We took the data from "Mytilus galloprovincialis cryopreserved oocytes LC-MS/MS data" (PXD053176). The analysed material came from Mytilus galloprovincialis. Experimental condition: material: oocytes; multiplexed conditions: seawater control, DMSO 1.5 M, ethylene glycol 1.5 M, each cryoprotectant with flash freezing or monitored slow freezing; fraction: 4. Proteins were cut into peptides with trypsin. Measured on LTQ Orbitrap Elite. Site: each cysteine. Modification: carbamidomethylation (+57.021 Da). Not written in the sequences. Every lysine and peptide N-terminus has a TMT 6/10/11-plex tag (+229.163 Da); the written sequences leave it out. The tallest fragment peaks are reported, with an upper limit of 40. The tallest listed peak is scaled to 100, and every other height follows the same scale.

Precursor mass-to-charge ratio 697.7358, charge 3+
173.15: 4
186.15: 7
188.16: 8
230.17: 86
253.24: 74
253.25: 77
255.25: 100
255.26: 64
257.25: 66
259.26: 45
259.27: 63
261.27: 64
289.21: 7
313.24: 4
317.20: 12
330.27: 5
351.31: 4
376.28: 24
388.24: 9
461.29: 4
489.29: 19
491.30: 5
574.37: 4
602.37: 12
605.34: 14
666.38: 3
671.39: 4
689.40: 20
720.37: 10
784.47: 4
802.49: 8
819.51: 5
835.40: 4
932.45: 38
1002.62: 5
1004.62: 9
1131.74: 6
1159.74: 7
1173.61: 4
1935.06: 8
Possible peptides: {"SATISLKPDDNDK": "99%"}
Calculated monoisotopic mass: 2090.1828 Da | Share of listed intensity explained: 32% | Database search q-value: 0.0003 | Protein match: CD80-like immunoglobulin C2-set domain-containing protein (MGAL_10B046992, A0A8B6GVE1) | Position in protein: 217-229 | Taxon: Mytilus galloprovincialis | Neutral mass: 2090.186 Da | Order taken from the database: none
Fragment assignments: 230.17: tag ion | 932.45: y6 | 376.28: y1 | 689.40: b5 | 489.29: b3 | 605.34: y3 | 317.20: b1 | 602.37: b4 | 720.37: y4 | 388.24: b2 | 802.49: b6 | 1159.74: b7 | 289.21: a1 | 1131.74: a7 | 491.30: y2 | 835.40: y5 | 671.39: b5-H2O | 784.47: b6-H2O | 461.29: a3 | 574.37: a4